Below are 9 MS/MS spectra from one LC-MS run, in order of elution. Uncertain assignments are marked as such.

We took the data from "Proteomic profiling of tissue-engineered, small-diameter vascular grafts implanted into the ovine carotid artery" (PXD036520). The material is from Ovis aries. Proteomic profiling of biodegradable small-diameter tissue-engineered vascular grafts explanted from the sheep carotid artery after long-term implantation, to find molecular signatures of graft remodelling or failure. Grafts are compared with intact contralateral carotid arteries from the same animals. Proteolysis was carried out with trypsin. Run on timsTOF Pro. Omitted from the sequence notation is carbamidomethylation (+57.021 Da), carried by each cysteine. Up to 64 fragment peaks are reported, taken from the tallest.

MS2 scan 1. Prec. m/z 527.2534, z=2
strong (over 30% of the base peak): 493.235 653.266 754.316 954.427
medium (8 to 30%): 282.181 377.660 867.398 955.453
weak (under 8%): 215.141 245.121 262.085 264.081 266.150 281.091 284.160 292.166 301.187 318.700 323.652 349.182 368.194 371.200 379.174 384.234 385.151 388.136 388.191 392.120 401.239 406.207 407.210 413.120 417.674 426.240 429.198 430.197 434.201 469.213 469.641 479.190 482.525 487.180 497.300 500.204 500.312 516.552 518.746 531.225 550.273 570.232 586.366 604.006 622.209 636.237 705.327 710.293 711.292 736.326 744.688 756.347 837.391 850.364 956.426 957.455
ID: VTISCSGSRS
Chance of being right: 0.98
Measured neutral mass: 1052.492 Da
Specificity: one end was not made by the enzyme
Residues whose order the peaks leave open: T2-S4, S8-S10
Ion assignments: y(3) = 349.182, y(4) = 406.207, y(5) = 493.235, y(6) = 653.266, y(9) = 954.427, b(4) = 401.239, b(7) = 705.327, y(2)-NH3 = 245.121, y(4)-H2O = 388.191, y(6)-NH3 = 636.237, internal SCSG = 392.120

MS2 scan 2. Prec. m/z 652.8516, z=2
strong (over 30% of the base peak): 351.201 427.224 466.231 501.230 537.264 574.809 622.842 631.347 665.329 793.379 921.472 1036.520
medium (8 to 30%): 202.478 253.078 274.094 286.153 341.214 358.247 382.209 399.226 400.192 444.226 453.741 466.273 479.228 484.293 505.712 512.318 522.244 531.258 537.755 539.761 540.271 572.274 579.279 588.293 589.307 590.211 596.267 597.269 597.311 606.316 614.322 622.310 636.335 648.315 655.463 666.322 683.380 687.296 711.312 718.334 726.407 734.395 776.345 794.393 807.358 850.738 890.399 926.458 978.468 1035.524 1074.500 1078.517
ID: ILNK(+43.01)QQADFGK
Chance of being right: 0.80
Other possibilities: (+43.01)-ILNKQQADFGK (0.05)
Same sequence; the site is what is uncertain.
Measured neutral mass: 1303.689 Da
Ion assignments (top candidate): y(3) = 351.201, y(4) = 466.231, y(5) = 537.264, y(6) = 665.329, y(7) = 793.379, y(9) = 1078.517, y(9)(2+) = 539.761, b(3) = 341.214, b(4) = 512.318, y(7)-NH3 = 776.345, y(9)-NH3(2+) = 531.258

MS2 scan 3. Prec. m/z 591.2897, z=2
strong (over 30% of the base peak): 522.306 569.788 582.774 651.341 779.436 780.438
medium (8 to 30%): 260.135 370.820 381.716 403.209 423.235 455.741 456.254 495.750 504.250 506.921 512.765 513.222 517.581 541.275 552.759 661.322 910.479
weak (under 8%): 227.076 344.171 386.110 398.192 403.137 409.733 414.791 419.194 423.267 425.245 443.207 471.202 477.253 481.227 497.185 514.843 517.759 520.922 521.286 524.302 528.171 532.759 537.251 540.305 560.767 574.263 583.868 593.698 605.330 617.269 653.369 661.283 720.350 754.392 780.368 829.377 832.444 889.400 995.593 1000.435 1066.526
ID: (+43.01)-GGNMKEVFTR
Chance of being right: 0.80
Measured neutral mass: 1180.565 Da
Ion assignments: y(3) = 423.235, y(4) = 522.306, y(5) = 651.341, y(6) = 779.436, y(7) = 910.479, y(7)(2+) = 455.741, y(8)(2+) = 512.765, y(9)(2+) = 541.275, b(4) = 403.137, y(6)-NH3(2+) = 381.716, y(8)-NH3(2+) = 504.250, y(9)-NH3(2+) = 532.759, b(4)-NH3 = 386.110, b(5)-H2O = 513.222, b(8)-NH3 = 889.400, p-NH3(2+) = 582.774

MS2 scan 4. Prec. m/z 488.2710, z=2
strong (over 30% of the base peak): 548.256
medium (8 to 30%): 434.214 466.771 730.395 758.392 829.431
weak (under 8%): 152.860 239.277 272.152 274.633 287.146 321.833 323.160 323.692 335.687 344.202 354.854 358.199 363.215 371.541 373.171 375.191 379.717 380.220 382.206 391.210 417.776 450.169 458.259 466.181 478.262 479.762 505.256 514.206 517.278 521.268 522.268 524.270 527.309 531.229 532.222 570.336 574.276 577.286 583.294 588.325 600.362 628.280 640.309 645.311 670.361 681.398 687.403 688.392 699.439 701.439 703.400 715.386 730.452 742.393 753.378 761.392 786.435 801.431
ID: (+43.01)-SFRNPLAK
Chance of being right: 0.85
Measured neutral mass: 974.527 Da
Residues whose order the peaks leave open: S1-R3
Ion assignments: b(3) = 434.214, b(4) = 548.256, b(4)(2+) = 274.633, b(5) = 645.311, b(5)(2+) = 323.160, b(6) = 758.392, b(7) = 829.431, y(6)-NH3 = 681.398, b(4)-NH3 = 531.229, b(5)-NH3 = 628.280, a(6) = 730.395, a(7) = 801.431, p-NH3(2+) = 479.762

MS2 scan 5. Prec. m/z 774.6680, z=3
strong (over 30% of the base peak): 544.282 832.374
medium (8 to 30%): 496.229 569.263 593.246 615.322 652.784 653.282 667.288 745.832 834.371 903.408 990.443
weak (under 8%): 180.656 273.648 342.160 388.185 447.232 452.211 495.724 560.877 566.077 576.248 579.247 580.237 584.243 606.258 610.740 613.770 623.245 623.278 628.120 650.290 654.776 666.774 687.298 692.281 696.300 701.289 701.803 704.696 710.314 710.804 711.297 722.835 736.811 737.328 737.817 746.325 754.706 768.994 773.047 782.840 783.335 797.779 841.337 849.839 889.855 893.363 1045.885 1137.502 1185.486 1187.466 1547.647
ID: IN(+0.98)NCKFDEYFSAGCAPGSQR
Chance of being right: 0.60
Other possibilities: INN(+0.98)CKFDEYFSAGCAPGSQR (0.25)
Same sequence; the site is what is uncertain.
Measured neutral mass: 2320.982 Da
Ion assignments (top candidate): y(4) = 447.232, y(5) = 544.282, y(6) = 615.322, y(7)(2+) = 388.185, y(8) = 832.374, y(9) = 903.408, y(9)(2+) = 452.211, y(10) = 990.443, y(10)(2+) = 495.724, y(11) = 1137.502, y(11)(2+) = 569.263, b(9) = 1185.486, b(9)(2+) = 593.246, b(10)(2+) = 666.774, b(13) = 1547.647, b(15)(2+) = 889.855, b(9)-H2O(2+) = 584.243, b(11)-H2O(2+) = 701.289, b(12)-H2O(2+) = 736.811, p-NH3(3+) = 768.994

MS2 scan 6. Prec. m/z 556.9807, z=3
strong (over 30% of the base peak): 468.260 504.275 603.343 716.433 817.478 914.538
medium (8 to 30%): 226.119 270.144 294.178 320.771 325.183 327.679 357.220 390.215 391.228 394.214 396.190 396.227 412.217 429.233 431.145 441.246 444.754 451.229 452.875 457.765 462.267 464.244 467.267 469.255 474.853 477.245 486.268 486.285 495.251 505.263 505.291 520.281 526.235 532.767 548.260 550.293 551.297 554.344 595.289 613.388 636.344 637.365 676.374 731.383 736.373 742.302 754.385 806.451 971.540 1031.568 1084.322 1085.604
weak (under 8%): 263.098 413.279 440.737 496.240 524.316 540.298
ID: (+43.01)-KAPQVSTPTLVEISR
Chance of being right: 0.55
Other possibilities: K(+43.01)APQVSTPTLVEISR (0.30)
Same sequence; the site is what is uncertain.
Measured neutral mass: 1667.920 Da
Ion assignments (top candidate): y(4) = 504.275, y(5) = 603.343, y(6) = 716.433, y(7) = 817.478, y(8) = 914.538, y(8)(2+) = 457.765, b(4) = 468.260, b(6)(2+) = 327.679, y(3)-H2O = 357.220, y(4)-H2O = 486.268, y(10)-NH3 = 1085.604, b(2)-NH3 = 226.119, b(4)-NH3 = 451.229, b(5)-NH3 = 550.293, b(6)-H2O = 636.344, p-NH3(3+) = 551.297, internal APQV = 396.227, internal PQVS = 412.217, internal VEIS = 429.233, internal PTLVE = 540.298

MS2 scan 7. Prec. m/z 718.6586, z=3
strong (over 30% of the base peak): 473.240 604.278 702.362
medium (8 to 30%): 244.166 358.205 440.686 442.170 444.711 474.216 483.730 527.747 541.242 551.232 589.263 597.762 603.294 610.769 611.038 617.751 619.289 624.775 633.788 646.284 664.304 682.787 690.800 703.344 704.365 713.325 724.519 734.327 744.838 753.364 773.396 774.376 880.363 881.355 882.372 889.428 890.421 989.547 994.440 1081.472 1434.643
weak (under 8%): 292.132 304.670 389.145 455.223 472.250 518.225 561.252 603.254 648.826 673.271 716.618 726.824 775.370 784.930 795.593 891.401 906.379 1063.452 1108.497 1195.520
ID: none found
Measured neutral mass: 2152.954 Da

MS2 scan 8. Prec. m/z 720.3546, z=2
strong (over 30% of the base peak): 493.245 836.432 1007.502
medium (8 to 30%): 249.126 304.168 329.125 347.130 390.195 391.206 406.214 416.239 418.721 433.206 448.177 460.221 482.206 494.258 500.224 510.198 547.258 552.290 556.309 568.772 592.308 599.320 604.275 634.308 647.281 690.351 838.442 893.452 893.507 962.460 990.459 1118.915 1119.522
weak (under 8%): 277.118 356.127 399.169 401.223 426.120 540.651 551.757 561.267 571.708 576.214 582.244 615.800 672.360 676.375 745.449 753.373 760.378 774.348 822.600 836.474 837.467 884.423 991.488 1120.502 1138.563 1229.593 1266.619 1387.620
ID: (+43.01)-IFENGPFVSCVK
Chance of being right: 0.90
Measured neutral mass: 1438.695 Da
Residues whose order the peaks leave open: I1-F2, P6-F7, C10-K12
Ion assignments: y(3) = 406.214, y(4) = 493.245, y(5) = 592.308, y(7) = 836.432, y(7)(2+) = 418.721, y(8) = 893.452, y(9) = 1007.502, y(10)(2+) = 568.772, b(2) = 304.168, b(3) = 433.206, b(4) = 547.258, b(5) = 604.275, y(9)-NH3 = 990.459, y(10)-NH3 = 1119.522, internal FE-CO = 249.126, internal FE = 277.118

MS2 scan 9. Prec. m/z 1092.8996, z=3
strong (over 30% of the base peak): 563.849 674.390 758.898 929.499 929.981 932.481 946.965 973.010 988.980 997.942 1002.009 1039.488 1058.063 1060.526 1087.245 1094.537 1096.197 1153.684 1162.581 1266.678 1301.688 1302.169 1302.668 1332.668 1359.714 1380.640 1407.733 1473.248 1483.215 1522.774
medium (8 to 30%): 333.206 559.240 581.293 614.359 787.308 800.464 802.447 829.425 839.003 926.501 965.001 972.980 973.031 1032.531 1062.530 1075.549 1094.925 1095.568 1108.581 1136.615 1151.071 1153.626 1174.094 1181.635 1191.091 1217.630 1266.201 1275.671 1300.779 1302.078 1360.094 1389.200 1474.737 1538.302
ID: TVLGELGINRVFSN(+0.98)GADLSGITEEQPLMVSK isolated at M+1
Chance of being right: 0.70
Other possibilities: TVLGELGINRVFSNGADLSGITEEQ(+0.98)PLMVSK isolated at M+1 (0.10); TVLGELGIN(+0.98)RVFSNGADLSGITEEQPLMVSK isolated at M+1 (0.05)
Measured neutral mass: 3275.677 Da (M+1 peak)
Ion assignments (top candidate): y(6) = 674.390, y(7) = 802.447, y(9) = 1060.526, y(10)(2+) = 581.293, y(19)(2+) = 988.980, y(20)(2+) = 1062.530, y(29)(2+) = 1538.302, b(18)(2+) = 929.499, b(19)(2+) = 973.010, b(21)(2+) = 1058.063, b(22)(2+) = 1108.581, y(28)-NH3(2+) = 1473.248